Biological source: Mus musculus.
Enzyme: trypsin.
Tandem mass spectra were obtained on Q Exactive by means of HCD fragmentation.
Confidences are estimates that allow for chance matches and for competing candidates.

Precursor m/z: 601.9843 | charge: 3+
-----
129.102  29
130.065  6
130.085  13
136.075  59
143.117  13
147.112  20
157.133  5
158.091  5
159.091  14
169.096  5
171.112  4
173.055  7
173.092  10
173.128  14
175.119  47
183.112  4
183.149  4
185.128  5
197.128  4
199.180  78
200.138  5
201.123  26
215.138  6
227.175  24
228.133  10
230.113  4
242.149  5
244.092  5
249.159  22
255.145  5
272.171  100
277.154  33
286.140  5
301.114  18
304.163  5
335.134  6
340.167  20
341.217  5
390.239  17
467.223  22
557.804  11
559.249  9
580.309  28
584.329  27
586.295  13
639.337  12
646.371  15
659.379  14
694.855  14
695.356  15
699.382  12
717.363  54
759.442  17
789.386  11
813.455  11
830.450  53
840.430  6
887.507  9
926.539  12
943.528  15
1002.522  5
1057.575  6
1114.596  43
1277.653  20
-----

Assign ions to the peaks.
Y immonium: 136.075
int. LG-28: 143.117
y1-17: 158.091
int. LG: 171.112
int. GD: 173.055
y1: 175.119
a2: 199.180
int. NI-28: 200.138
b2: 227.175
int. NI: 228.133
int. DQ: 244.092
int. LY-28: 249.159
int. LY: 277.154
int. LGD: 286.140
int. GDQ: 301.114
y2: 304.163
int. YGN: 335.134
int. NIL: 341.217
y3: 467.223
y9^2: 557.804
y4: 580.309
y10^2: 639.337
y11-17^2: 694.855
y11-17^2 13C: 695.356
y5: 717.363
y13^2: 789.386
y6: 830.450
y7: 943.528
y8: 1057.575
y9: 1114.596
y10: 1277.653

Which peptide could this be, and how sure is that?
ILGDQYGNILHLYER - 0.99

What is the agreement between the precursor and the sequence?
The m/z should be 601.9845 in theory, so the error is -0.3 ppm.

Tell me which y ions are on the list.
y1, y2, y3, y4, y5, y6, y7, y8, y9, y10 and y13.

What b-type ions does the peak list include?
b2.

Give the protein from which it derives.
Pyruvate carboxylase, mitochondrial (Pc, Q05920), residues 249 to 263 (not unique: other genes encoding it, 1).